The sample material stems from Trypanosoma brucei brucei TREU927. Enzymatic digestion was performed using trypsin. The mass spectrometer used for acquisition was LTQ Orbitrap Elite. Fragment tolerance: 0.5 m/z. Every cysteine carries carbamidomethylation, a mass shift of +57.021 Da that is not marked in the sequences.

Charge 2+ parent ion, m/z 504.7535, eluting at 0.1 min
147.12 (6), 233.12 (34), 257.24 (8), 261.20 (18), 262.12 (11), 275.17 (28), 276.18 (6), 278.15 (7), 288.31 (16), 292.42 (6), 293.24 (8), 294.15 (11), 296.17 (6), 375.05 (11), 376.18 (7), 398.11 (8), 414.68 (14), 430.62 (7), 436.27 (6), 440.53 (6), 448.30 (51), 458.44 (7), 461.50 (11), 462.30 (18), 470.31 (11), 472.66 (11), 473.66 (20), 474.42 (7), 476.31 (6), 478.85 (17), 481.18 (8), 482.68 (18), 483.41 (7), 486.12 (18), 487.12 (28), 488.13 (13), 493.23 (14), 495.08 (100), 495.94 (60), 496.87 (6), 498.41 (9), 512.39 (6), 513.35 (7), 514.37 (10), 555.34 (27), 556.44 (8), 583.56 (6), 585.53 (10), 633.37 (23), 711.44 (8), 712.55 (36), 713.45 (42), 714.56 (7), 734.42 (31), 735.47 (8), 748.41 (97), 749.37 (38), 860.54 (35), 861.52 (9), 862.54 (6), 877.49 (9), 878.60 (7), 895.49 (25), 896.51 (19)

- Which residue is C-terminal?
  K, lysine.

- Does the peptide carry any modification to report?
  No modification to report.

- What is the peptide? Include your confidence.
  * IFDENDKK (strong)

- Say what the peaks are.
  y6 748.41
y7^2 448.30
y6 M+1 749.37
a2 233.12
b6 734.42
y2 275.17
y7 895.49
y5 633.37
b2 261.20
y7-18 877.49
b6 M+1 735.47
y2-18 257.24
y1 147.12

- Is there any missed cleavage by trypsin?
  1 in total, after K7.

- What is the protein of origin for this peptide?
  Large ribosomal subunit protein eL14 (P55842), residues 127 to 134.

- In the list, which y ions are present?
  y1, y2, y5, y6 and y7.